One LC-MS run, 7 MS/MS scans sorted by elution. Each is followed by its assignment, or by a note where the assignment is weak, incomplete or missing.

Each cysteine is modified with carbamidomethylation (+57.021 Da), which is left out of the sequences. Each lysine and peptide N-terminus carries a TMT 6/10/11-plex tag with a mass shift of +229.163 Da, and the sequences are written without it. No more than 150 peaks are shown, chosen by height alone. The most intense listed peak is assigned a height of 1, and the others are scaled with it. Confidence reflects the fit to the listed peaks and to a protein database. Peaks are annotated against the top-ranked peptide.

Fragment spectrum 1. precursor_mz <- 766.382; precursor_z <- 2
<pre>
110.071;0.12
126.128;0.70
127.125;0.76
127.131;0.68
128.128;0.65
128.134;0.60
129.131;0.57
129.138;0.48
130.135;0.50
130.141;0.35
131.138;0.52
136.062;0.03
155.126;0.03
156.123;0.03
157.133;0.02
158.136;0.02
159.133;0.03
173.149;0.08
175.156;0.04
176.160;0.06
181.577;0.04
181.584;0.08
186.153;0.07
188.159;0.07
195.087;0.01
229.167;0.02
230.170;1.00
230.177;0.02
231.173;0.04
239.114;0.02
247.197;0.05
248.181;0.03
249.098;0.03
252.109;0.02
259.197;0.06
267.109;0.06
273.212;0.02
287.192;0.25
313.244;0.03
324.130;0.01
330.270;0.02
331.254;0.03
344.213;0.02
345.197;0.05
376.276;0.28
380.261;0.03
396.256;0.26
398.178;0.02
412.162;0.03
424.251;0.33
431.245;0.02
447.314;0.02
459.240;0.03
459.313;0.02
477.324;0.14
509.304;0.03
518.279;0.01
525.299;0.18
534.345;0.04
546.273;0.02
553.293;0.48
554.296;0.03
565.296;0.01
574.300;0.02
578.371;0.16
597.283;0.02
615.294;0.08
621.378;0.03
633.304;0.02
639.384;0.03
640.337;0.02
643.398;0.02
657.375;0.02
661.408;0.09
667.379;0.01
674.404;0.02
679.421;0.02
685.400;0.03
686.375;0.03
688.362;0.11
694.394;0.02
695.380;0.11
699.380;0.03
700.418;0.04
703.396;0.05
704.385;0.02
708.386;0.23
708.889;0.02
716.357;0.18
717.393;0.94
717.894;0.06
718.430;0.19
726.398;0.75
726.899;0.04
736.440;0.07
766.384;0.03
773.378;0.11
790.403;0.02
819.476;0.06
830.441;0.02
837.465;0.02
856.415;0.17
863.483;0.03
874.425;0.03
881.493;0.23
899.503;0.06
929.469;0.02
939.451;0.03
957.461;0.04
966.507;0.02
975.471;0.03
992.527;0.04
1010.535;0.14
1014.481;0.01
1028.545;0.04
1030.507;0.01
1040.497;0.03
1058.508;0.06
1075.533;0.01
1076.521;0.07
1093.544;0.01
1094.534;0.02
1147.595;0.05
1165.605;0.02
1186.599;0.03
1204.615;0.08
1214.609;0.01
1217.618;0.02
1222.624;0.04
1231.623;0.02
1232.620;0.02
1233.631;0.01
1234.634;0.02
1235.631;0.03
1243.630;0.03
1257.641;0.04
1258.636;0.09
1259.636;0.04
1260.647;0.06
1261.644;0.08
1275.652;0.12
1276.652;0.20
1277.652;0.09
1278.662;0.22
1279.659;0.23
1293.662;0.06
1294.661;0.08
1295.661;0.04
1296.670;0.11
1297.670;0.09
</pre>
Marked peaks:
376.276 → y(1)+
477.324 → y(2)+
578.371 → y(3)+
287.192 → b(1)+
424.251 → b(2)+
553.293 → b(3)+
716.357 → b(4)+
773.378 → b(5)+
459.313 → y(2)-H2O+
661.408 → y(4)-H3PO4+
718.430 → y(5)-H3PO4+
881.493 → y(6)-H3PO4+
1010.535 → y(7)-H3PO4+
1147.595 → y(8)-H3PO4+
574.300 → y(8)-H3PO4++
856.415 → b(6)-H3PO4+
957.461 → b(7)-H3PO4+
1058.508 → b(8)-H3PO4+
259.197 → a(1)+
396.256 → a(2)+
525.299 → a(3)+
688.362 → a(4)+
717.393 → prec-H3PO4++
766.384 → prec++
239.114 → internal-HE-CO
249.098 → internal-HE-H2O
267.109 → internal-HE
110.071 → Imm-H
230.170 → tag ion
126.128 → reporter ion
127.125 → reporter ion
127.131 → reporter ion
128.128 → reporter ion
128.134 → reporter ion
129.131 → reporter ion
129.138 → reporter ion
130.135 → reporter ion
130.141 → reporter ion
131.138 → reporter ion
231.173 → tag ion isotope
554.296 → b(3)+ isotope
717.894 → prec-H3PO4++ isotope
Peptide candidates: {"GHEYGT(ph)TTK": "90%", "GHEYGTT(ph)TK": "5%"}
The site of the modification is ambiguous.
Intensity explained: 69%

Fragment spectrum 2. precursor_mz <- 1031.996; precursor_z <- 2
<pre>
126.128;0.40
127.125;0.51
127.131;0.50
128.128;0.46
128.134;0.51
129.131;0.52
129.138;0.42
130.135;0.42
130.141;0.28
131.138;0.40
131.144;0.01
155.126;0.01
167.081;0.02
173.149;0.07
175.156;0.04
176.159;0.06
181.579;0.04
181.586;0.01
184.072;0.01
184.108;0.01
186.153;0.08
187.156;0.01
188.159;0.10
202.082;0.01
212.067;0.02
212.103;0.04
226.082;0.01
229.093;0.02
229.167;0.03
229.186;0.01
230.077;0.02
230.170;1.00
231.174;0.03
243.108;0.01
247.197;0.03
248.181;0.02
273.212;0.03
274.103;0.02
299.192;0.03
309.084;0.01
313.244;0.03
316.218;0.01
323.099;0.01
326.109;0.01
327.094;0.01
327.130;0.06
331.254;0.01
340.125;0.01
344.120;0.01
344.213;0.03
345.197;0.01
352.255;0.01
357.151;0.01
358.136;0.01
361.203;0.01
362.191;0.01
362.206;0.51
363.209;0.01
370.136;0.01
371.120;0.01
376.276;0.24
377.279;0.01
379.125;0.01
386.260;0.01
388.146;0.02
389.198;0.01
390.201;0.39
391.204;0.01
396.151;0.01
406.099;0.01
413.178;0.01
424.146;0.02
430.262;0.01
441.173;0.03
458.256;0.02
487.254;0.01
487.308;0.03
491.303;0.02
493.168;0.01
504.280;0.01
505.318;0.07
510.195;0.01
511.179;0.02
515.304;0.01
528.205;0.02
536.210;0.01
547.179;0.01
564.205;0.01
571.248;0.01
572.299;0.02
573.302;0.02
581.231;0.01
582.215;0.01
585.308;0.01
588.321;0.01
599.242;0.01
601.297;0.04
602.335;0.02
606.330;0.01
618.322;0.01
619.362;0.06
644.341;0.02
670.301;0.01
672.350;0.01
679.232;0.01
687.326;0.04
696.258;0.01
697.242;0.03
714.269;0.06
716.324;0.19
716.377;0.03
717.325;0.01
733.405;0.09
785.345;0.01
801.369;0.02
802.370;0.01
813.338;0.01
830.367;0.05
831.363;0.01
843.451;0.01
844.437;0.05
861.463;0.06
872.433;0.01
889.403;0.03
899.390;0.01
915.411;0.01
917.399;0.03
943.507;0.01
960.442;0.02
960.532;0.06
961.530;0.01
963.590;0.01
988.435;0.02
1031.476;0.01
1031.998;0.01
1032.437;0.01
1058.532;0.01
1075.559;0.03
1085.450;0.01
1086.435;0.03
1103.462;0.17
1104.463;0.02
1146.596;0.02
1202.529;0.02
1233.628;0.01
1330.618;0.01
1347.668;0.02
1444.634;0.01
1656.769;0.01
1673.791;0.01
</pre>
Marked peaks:
376.276 → y(1)+
505.318 → y(2)+
619.362 → y(3)+
733.405 → y(4)+
861.463 → y(5)+
960.532 → y(6)+
1075.559 → y(7)+
1146.596 → y(8)+
1233.628 → y(9)+
1347.668 → y(10)+
1673.791 → y(13)+
390.201 → b(1)+
487.254 → b(2)+
601.297 → b(3)+
716.324 → b(4)+
830.367 → b(5)+
917.399 → b(6)+
988.435 → b(7)+
1103.462 → b(8)+
1202.529 → b(9)+
1444.634 → b(11)+
487.308 → y(2)-H2O+
602.335 → y(3)-NH3+
716.377 → y(4)-NH3+
843.451 → y(5)-H2O+
844.437 → y(5)-NH3+
943.507 → y(6)-NH3+
1058.532 → y(7)-NH3+
1656.769 → y(13)-NH3+
813.338 → b(5)-NH3+
899.390 → b(6)-H2O+
1085.450 → b(8)-H2O+
1086.435 → b(8)-NH3+
362.206 → a(1)+
802.370 → a(5)+
889.403 → a(6)+
960.442 → a(7)+
1031.998 → prec++
184.072 → internal-NS-H2O
184.108 → internal-PN-CO
202.082 → internal-NS
212.103 → internal-PN
229.093 → internal-NN
230.077 → internal-ND
243.108 → internal-QN
274.103 → internal-SAD
327.130 → internal-PND
340.125 → internal-NNE-H2O
344.120 → internal-NDN
357.151 → internal-QNN
358.136 → internal-NNE
388.146 → internal-DNSA
441.173 → internal-PNDN
528.205 → internal-PNDNS
599.242 → internal-PNDNSA
230.170 → tag ion
126.128 → reporter ion
127.125 → reporter ion
127.131 → reporter ion
128.128 → reporter ion
128.134 → reporter ion
129.131 → reporter ion
129.138 → reporter ion
130.135 → reporter ion
130.141 → reporter ion
131.138 → reporter ion
131.144 → reporter ion
231.174 → tag ion isotope
363.209 → a(1)+ isotope
377.279 → y(1)+ isotope
391.204 → b(1)+ isotope
717.325 → b(4)+ isotope
831.363 → b(5)+ isotope
961.530 → y(6)+ isotope
1104.463 → b(8)+ isotope
Peptide candidates: {"CPNDNSADVQNNEK": "99%"}
Intensity explained: 85%

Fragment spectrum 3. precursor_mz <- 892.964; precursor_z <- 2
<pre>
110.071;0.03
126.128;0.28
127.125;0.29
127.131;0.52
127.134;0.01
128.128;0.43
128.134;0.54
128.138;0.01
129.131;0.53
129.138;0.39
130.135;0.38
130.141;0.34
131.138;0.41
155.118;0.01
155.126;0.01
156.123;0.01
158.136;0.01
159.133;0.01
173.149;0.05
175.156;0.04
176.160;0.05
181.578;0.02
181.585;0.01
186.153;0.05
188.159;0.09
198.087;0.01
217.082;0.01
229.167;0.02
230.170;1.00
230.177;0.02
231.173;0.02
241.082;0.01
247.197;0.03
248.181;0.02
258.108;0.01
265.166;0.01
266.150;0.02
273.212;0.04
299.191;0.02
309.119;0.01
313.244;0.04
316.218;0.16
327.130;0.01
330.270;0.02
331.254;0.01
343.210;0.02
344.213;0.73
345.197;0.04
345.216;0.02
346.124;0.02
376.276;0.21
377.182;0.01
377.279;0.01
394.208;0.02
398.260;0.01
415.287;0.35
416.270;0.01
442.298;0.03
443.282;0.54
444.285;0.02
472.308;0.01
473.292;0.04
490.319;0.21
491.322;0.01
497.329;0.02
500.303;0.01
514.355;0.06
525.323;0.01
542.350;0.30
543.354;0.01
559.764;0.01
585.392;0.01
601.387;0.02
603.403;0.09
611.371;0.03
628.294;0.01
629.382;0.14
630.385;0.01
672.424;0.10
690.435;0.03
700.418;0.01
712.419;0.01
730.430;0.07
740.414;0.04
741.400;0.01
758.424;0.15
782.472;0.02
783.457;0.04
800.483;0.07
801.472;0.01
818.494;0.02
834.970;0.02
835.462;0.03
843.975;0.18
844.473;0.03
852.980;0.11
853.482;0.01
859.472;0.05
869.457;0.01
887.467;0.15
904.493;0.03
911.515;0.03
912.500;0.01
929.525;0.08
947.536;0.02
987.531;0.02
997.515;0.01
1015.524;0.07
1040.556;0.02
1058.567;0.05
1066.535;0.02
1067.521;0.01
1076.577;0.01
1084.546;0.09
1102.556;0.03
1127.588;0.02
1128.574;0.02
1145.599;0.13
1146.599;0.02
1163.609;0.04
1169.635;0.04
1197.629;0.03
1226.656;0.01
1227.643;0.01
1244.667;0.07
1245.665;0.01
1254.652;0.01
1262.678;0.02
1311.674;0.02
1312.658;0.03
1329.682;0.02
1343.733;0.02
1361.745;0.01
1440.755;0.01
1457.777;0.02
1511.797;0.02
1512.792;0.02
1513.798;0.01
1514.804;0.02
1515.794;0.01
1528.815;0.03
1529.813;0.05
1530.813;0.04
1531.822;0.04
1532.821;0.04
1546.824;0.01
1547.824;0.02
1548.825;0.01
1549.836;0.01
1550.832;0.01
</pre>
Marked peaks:
376.276 → y(1)+
490.319 → y(2)+
603.403 → y(3)+
344.213 → b(1)+
443.282 → b(2)+
542.350 → b(3)+
629.382 → b(4)+
758.424 → b(5)+
887.467 → b(6)+
1015.524 → b(7)+
472.308 → y(2)-H2O+
473.292 → y(2)-NH3+
585.392 → y(3)-H2O+
672.424 → y(4)-H3PO4+
800.483 → y(5)-H3PO4+
929.525 → y(6)-H3PO4+
1058.567 → y(7)-H3PO4+
1145.599 → y(8)-H3PO4+
1244.667 → y(9)-H3PO4+
1343.733 → y(10)-H3PO4+
525.323 → b(3)-NH3+
611.371 → b(4)-H2O+
740.414 → b(5)-H2O+
741.400 → b(5)-NH3+
869.457 → b(6)-H2O+
997.515 → b(7)-H2O+
1084.546 → b(8)-H3PO4+
1197.629 → b(9)-H3PO4+
1311.674 → b(10)-H3PO4+
316.218 → a(1)+
415.287 → a(2)+
514.355 → a(3)+
601.387 → a(4)+
730.430 → a(5)+
859.472 → a(6)+
987.531 → a(7)+
843.975 → prec-H3PO4++
217.082 → internal-SE
258.108 → internal-EQ
346.124 → internal-SEE
230.170 → tag ion
126.128 → reporter ion
127.125 → reporter ion
127.131 → reporter ion
127.134 → reporter ion
128.128 → reporter ion
128.134 → reporter ion
128.138 → reporter ion
129.131 → reporter ion
129.138 → reporter ion
130.135 → reporter ion
130.141 → reporter ion
131.138 → reporter ion
231.173 → tag ion isotope
345.216 → b(1)+ isotope
377.279 → y(1)+ isotope
444.285 → b(2)+ isotope
491.322 → y(2)+ isotope
543.354 → b(3)+ isotope
630.385 → b(4)+ isotope
844.473 → prec-H3PO4++ isotope
1146.599 → y(8)-H3PO4+ isotope
1245.665 → y(9)-H3PO4+ isotope
Peptide candidates: {"NVVSEEQS(ph)INK": "99%"}
Intensity explained: 83%

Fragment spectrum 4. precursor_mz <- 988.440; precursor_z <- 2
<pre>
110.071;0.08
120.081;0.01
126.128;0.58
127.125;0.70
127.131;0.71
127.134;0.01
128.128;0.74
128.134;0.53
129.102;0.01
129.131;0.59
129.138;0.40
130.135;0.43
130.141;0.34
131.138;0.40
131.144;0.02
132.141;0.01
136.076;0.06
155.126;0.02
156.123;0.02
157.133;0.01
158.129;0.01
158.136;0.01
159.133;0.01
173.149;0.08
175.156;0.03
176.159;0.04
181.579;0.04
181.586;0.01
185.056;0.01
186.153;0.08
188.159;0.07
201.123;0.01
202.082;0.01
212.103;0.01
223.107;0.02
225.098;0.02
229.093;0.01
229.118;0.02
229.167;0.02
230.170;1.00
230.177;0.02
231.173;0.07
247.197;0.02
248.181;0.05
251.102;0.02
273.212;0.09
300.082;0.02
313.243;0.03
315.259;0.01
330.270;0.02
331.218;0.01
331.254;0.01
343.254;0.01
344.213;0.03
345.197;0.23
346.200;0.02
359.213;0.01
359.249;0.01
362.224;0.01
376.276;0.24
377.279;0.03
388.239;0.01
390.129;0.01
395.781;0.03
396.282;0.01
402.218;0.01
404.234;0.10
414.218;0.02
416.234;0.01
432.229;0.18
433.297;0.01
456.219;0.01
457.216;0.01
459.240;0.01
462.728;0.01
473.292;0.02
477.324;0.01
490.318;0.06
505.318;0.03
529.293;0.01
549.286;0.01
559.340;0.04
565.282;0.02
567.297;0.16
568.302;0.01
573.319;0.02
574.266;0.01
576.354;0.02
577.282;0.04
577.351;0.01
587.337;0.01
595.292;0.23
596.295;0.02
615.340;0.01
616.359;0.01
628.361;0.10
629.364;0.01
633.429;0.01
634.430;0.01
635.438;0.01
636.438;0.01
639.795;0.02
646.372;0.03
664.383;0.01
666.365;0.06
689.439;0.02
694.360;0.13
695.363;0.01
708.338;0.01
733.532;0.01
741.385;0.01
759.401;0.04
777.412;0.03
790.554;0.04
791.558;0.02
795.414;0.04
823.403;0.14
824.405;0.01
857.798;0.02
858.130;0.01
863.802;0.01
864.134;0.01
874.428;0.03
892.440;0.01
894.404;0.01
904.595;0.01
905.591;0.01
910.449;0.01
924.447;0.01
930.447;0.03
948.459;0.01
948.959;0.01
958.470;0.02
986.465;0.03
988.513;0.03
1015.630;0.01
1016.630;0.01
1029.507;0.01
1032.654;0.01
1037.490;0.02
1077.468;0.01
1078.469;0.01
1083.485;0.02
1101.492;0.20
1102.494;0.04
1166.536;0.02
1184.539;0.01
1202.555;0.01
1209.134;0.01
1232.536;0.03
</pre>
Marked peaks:
376.276 → y(1)+
490.318 → y(2)+
345.197 → b(1)+
432.229 → b(2)+
595.292 → b(3)+
694.360 → b(4)+
823.403 → b(5)+
986.465 → b(6)+
1101.492 → b(7)+
1232.536 → b(8)+
359.249 → y(1)-NH3+
473.292 → y(2)-NH3+
559.340 → y(3)-H3PO4+
646.372 → y(4)-H3PO4+
777.412 → y(5)-H3PO4+
892.440 → y(6)-H3PO4+
1184.539 → y(8)-H3PO4+
414.218 → b(2)-H2O+
577.282 → b(3)-H2O+
1083.485 → b(7)-H2O+
404.234 → a(2)+
567.297 → a(3)+
666.365 → a(4)+
958.470 → a(6)+
201.123 → internal-VE-CO
223.107 → internal-SY-CO
229.118 → internal-VE
251.102 → internal-SY
136.076 → Imm-Y
230.170 → tag ion
126.128 → reporter ion
127.125 → reporter ion
127.131 → reporter ion
127.134 → reporter ion
128.128 → reporter ion
128.134 → reporter ion
129.131 → reporter ion
129.138 → reporter ion
130.135 → reporter ion
130.141 → reporter ion
131.138 → reporter ion
131.144 → reporter ion
132.141 → reporter ion isotope
231.173 → tag ion isotope
346.200 → b(1)+ isotope
377.279 → y(1)+ isotope
568.302 → a(3)+ isotope
596.295 → b(3)+ isotope
695.363 → b(4)+ isotope
824.405 → b(5)+ isotope
1102.494 → b(7)+ isotope
Peptide candidates: {"DSYVEYDMSS(ph)NK": "60%", "DSYVEYDMS(ph)SNK": "40%"}
The site of the modification is ambiguous.

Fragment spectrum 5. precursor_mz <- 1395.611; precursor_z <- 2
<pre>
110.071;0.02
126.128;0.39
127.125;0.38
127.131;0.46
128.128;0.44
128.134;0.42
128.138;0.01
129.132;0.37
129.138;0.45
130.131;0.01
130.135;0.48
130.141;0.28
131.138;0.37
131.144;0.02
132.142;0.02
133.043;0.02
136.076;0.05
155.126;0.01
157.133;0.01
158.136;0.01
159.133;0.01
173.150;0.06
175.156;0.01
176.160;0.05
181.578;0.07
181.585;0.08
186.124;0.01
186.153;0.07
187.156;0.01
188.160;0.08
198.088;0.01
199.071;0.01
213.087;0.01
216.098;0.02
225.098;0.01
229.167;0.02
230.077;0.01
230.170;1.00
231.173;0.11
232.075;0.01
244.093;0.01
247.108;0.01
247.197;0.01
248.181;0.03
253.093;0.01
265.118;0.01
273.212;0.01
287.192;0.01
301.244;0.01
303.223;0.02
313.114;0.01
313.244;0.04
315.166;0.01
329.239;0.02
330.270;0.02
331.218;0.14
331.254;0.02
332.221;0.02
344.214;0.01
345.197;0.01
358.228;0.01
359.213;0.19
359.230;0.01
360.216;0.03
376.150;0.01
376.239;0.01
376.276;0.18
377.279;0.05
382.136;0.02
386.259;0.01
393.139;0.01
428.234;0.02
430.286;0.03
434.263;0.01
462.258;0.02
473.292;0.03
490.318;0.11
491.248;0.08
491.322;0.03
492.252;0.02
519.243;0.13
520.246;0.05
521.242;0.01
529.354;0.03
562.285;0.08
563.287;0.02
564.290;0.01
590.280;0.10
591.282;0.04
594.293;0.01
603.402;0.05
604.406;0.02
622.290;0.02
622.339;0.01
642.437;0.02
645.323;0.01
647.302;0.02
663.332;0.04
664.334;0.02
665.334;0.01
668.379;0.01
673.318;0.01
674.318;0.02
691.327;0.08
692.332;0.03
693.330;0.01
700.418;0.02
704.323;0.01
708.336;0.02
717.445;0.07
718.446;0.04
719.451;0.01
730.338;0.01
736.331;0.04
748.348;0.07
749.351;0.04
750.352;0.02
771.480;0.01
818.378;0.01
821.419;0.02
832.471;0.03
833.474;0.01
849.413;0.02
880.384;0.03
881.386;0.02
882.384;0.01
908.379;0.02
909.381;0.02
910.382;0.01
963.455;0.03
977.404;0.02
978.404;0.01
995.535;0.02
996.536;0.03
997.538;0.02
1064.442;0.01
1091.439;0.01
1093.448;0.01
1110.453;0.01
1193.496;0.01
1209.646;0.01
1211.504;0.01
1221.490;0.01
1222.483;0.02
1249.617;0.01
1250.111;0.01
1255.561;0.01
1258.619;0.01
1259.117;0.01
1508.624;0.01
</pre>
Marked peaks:
376.276 → y(1)+
490.318 → y(2)+
603.402 → y(3)+
717.445 → y(4)+
832.471 → y(5)+
995.535 → y(6)+
359.213 → b(1)+
519.243 → b(2)+
590.280 → b(3)+
691.327 → b(4)+
748.348 → b(5)+
908.379 → b(6)+
473.292 → y(2)-NH3+
700.418 → y(4)-NH3+
849.413 → y(12)-H2O++
673.318 → b(4)-H2O+
730.338 → b(5)-H2O+
977.404 → b(7)-H3PO4+
1091.439 → b(8)-H3PO4+
331.218 → a(1)+
491.248 → a(2)+
562.285 → a(3)+
663.332 → a(4)+
880.384 → a(6)+
315.166 → internal-TNV
393.139 → internal-YDN
133.043 → Imm-C(cam)
136.076 → Imm-Y
230.170 → tag ion
126.128 → reporter ion
127.125 → reporter ion
127.131 → reporter ion
128.128 → reporter ion
128.134 → reporter ion
128.138 → reporter ion
129.132 → reporter ion
129.138 → reporter ion
130.131 → reporter ion
130.135 → reporter ion
130.141 → reporter ion
131.138 → reporter ion
131.144 → reporter ion
132.142 → reporter ion isotope
231.173 → tag ion isotope
332.221 → a(1)+ isotope
360.216 → b(1)+ isotope
377.279 → y(1)+ isotope
491.322 → y(2)+ isotope
492.252 → a(2)+ isotope
520.246 → b(2)+ isotope
563.287 → a(3)+ isotope
564.290 → a(3)+ 2nd isotope
591.282 → b(3)+ isotope
604.406 → y(3)+ isotope
664.334 → a(4)+ isotope
665.334 → a(4)+ 2nd isotope
692.332 → b(4)+ isotope
693.330 → b(4)+ 2nd isotope
718.446 → y(4)+ isotope
719.451 → y(4)+ 2nd isotope
749.351 → b(5)+ isotope
750.352 → b(5)+ 2nd isotope
833.474 → y(5)+ isotope
881.386 → a(6)+ isotope
882.384 → a(6)+ 2nd isotope
909.381 → b(6)+ isotope
910.382 → b(6)+ 2nd isotope
978.404 → b(7)-H3PO4+ isotope
Peptide candidates: {"ECATGCS(ph)NEYTNVYDNLNK": "40%", "ECATGCSNEY(ph)TNVYDNLNK": "35%", "ECATGCSNEYT(ph)NVYDNLNK": "25%"}
The site of the modification is ambiguous.

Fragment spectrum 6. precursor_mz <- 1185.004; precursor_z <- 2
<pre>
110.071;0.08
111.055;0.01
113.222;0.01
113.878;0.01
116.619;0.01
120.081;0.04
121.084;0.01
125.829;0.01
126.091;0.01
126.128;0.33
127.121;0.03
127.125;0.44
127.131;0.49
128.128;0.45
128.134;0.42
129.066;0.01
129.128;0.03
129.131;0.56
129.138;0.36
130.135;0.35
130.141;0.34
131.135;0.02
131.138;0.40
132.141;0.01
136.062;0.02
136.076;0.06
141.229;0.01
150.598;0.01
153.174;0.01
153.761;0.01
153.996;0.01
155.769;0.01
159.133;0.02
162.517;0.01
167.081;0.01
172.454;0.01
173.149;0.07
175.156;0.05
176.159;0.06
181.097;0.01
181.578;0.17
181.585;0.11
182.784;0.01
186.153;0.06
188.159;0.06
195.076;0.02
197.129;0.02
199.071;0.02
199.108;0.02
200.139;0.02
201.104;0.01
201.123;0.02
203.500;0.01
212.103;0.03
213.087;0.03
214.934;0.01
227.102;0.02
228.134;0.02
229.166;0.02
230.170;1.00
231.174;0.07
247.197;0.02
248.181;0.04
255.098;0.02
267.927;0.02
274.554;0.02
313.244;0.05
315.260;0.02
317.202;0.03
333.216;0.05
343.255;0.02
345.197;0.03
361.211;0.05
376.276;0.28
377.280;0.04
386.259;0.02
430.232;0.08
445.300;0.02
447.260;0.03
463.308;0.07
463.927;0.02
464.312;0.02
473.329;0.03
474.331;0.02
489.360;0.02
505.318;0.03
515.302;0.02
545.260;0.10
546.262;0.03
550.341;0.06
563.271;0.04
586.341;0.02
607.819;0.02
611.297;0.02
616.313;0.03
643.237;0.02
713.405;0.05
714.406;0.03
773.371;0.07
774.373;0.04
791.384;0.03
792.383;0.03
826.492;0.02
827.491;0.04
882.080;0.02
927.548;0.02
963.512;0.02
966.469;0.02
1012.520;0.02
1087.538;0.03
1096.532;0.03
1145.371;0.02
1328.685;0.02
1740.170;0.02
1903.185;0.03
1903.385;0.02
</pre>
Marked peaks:
376.276 → y(1)+
463.308 → y(2)+
550.341 → y(3)+
713.405 → y(4)+
826.492 → y(5)+
361.211 → b(1)+
643.237 → b(3)+
445.300 → y(2)-H2O+
430.232 → b(2)-H3PO4+
545.260 → b(3)-H3PO4+
773.371 → b(5)-H3PO4+
333.216 → a(1)+
120.081 → Imm-F
136.076 → Imm-Y
230.170 → tag ion
126.128 → reporter ion
127.121 → reporter ion
127.125 → reporter ion
127.131 → reporter ion
128.128 → reporter ion
128.134 → reporter ion
129.128 → reporter ion
129.131 → reporter ion
129.138 → reporter ion
130.135 → reporter ion
130.141 → reporter ion
131.135 → reporter ion
131.138 → reporter ion
121.084 → Imm-F isotope
132.141 → reporter ion isotope
231.174 → tag ion isotope
377.280 → y(1)+ isotope
464.312 → y(2)+ isotope
546.262 → b(3)-H3PO4+ isotope
714.406 → y(4)+ isotope
774.373 → b(5)-H3PO4+ isotope
Peptide candidates: {"MS(ph)DIDFNS(ph)EDIYSSK": "99%"}
Intensity explained: 75%

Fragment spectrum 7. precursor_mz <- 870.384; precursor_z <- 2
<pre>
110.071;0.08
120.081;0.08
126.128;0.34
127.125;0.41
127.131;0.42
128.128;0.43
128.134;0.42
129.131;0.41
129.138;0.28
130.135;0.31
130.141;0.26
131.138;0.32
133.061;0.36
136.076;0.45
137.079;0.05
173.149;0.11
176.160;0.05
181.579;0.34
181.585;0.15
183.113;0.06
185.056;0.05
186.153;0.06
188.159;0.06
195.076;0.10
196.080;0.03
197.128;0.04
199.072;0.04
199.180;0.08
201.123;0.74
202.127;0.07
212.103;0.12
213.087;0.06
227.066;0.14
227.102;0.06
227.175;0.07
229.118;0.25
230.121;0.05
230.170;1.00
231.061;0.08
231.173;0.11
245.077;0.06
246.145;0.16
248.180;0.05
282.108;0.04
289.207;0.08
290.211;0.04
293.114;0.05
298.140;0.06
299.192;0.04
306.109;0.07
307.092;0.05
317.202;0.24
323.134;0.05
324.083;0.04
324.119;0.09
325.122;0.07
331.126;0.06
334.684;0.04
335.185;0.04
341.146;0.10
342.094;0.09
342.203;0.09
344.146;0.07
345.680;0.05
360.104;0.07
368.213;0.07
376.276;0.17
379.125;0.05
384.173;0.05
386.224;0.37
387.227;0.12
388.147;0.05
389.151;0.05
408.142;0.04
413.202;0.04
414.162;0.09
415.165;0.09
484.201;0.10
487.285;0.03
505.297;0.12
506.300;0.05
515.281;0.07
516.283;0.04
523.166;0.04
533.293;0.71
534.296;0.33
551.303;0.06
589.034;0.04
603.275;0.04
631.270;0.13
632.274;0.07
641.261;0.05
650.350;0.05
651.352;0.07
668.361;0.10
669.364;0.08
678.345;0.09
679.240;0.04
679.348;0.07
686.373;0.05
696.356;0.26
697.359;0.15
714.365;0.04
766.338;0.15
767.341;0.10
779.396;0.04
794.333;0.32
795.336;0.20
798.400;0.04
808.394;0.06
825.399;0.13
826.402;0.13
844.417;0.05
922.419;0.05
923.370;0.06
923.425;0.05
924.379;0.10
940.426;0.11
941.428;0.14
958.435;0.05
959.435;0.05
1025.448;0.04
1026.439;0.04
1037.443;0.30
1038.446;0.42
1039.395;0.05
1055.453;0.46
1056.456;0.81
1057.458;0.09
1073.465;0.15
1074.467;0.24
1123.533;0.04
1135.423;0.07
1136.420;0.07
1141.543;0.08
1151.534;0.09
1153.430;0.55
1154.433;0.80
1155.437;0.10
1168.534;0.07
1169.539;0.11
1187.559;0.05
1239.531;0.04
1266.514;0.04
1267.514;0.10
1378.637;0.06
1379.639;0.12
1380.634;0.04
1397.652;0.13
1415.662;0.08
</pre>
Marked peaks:
133.061 → y(1)+
246.145 → y(2)+
317.202 → b(1)+
484.201 → b(2)+
631.270 → b(3)+
794.333 → b(4)+
923.370 → b(5)+
1153.430 → b(7)+
1266.514 → b(8)+
229.118 → y(2)-NH3+
344.146 → y(3)-NH3+
386.224 → b(2)-H3PO4+
533.293 → b(3)-H3PO4+
696.356 → b(4)-H3PO4+
825.399 → b(5)-H3PO4+
940.426 → b(6)-H3PO4+
1055.453 → b(7)-H3PO4+
1135.423 → b(7)-H2O+
1168.534 → b(8)-H3PO4+
289.207 → a(1)+
603.275 → a(3)+
766.338 → a(4)+
342.094 → internal-EDD-H2O
342.203 → internal-DLL
360.104 → internal-EDD
408.142 → internal-YED
523.166 → internal-YEDD
120.081 → Imm-F
136.076 → Imm-Y
230.170 → tag ion
126.128 → reporter ion
127.125 → reporter ion
127.131 → reporter ion
128.128 → reporter ion
128.134 → reporter ion
129.131 → reporter ion
129.138 → reporter ion
130.135 → reporter ion
130.141 → reporter ion
131.138 → reporter ion
137.079 → Imm-Y isotope
230.121 → y(2)-NH3+ isotope
231.173 → tag ion isotope
290.211 → a(1)+ isotope
387.227 → b(2)-H3PO4+ isotope
534.296 → b(3)-H3PO4+ isotope
632.274 → b(3)+ isotope
697.359 → b(4)-H3PO4+ isotope
767.341 → a(4)+ isotope
795.336 → b(4)+ isotope
826.402 → b(5)-H3PO4+ isotope
1136.420 → b(7)-H2O+ isotope
Peptide candidates: {"SS(ph)FYEDDLLDIN": "98%"}
Intensity explained: 54%

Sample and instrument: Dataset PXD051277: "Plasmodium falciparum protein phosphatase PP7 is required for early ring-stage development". The specimen is from Plasmodium falciparum 3D7. Experimental condition: strain: 3D7 DiCre PP7-HA:loxP; material: schizonts (saponin-lysed parasite pellet); medium: RPMI 1640 with Albumax II in human erythrocytes; extract: SMOAC phosphopeptide enrichment, basic reversed-phase fractionation; tmt channels: vehicle (DMSO) vs rapamycin-induced PP7 disruption, 5 each; fraction: fraction 4. The peptides result from digestion with trypsin. Data were collected with HCD fragmentation on Orbitrap Eclipse.